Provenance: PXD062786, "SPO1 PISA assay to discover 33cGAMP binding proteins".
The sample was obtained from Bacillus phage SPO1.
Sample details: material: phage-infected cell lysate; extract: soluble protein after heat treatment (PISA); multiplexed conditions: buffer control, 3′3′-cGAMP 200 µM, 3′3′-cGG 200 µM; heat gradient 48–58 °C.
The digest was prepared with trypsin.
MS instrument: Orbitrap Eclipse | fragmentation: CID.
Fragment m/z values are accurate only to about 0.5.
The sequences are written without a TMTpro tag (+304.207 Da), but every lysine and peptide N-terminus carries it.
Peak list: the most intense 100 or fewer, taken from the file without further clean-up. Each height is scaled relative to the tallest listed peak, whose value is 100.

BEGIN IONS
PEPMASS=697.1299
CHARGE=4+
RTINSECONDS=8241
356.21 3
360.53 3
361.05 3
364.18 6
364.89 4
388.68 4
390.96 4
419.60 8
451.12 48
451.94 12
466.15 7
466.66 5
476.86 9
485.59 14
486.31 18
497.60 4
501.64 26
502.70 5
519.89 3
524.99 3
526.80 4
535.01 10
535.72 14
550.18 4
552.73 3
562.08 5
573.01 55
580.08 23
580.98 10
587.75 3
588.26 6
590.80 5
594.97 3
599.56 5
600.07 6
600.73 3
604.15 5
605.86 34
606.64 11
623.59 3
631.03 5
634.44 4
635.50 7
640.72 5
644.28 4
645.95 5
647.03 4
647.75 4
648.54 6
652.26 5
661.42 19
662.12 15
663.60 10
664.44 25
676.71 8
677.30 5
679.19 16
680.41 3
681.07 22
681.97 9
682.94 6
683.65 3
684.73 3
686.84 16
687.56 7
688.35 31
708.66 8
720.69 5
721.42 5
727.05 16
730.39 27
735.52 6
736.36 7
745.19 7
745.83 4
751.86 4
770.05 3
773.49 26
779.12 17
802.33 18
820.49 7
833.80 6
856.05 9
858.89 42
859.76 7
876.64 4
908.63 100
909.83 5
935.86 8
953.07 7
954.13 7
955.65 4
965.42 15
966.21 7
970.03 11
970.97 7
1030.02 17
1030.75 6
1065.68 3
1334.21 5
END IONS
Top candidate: REDLIAPVQYNLVNEM(ox)EK
Certainty: 99%
Modifications: oxidation on M16; Molecular formula: C110[13C]14H203N27[15N]4O38S; Calculated mass: 2784.4977 Da; Share of listed intensity explained: 44%; Backbone bonds with an ion: 9 of 17; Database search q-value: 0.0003; Measured neutral mass: 2784.490 Da; Stretches of unproven order: R1-A6, P7-Q9, Y10-N11
Identified fragments: 451.12 -> y1, 451.94 -> y1 isotope, 485.59 -> y5++, 501.64 -> b6++, 535.01 -> y6++, 573.01 -> b2-NH3 or b12+++, 580.08 -> y2, 580.98 -> y2 isotope, 663.60 -> b9++, 727.05 -> y3, 730.39 -> y9++, 802.33 -> b11++, 856.05 -> y4, 858.89 -> b12++, 908.63 -> b13++, 965.42 -> b14++, 970.03 -> y5, 970.97 -> y5 isotope, 1030.02 -> b15++